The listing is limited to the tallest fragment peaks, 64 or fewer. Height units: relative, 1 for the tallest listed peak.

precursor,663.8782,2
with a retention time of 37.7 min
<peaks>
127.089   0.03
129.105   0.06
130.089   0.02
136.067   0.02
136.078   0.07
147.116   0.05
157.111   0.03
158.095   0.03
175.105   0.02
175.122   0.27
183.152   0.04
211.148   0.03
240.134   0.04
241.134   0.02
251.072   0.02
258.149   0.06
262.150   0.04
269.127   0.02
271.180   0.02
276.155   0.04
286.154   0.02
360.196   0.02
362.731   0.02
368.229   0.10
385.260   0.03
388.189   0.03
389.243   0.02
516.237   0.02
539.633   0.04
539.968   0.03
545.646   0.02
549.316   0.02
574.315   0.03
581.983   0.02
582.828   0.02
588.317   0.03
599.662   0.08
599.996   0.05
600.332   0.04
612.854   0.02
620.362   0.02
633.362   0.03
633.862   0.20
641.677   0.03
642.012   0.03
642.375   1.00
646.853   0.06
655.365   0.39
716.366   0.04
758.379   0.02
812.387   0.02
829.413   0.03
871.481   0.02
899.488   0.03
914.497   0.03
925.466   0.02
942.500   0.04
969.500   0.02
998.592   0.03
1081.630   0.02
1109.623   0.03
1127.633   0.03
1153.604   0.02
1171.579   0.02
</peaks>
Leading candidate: RETEK[Carbamyl]AALPIR
How sure: fairly confident, 85%
Elemental formula: C56H99N19O18; Mass error: +0.2 ppm; Bonds covered: 6 of 10; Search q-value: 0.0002; Species: Salpingoeca rosetta
Peak assignments: 175.122 is y1, 385.260 is y3, 286.154 is b2, 516.237 is b4, 758.379 is b6, 829.413 is b7, 942.500 is b8, 158.095 is y1-17, 271.180 is y2-17, 368.229 is y3-17, 1153.604 is y10-17, 269.127 is b2-17, 812.387 is b7-17, 925.466 is b8-17, 655.365 is prec-17(2+)

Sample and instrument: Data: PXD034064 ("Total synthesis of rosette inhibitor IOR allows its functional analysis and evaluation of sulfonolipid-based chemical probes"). The sample was digested using trypsin.